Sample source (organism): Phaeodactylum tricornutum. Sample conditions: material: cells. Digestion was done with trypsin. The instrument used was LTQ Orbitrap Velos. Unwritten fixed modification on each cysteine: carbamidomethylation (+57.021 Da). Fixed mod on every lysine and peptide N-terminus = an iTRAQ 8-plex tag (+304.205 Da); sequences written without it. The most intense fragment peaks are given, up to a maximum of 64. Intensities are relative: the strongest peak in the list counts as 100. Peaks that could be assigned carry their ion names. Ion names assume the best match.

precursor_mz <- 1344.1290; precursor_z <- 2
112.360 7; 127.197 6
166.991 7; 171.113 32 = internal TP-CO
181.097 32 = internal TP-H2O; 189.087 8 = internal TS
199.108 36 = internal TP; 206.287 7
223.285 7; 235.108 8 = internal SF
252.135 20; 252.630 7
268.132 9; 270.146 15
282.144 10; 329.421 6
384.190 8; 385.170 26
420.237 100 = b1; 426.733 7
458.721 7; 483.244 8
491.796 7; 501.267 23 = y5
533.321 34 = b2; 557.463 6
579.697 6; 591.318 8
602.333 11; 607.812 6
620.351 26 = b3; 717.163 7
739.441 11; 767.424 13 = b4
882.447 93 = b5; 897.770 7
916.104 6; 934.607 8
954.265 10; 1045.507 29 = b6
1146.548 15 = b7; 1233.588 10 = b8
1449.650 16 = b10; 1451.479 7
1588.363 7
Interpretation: DISFN[Deamidated]YTSTDTSDFSVTPTANV (90%)
Formula: C110[13C]7H175N26[15N]O45 | Backbone bonds with an ion: 10 of 21 | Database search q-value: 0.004 | Organism: Phaeodactylum tricornutum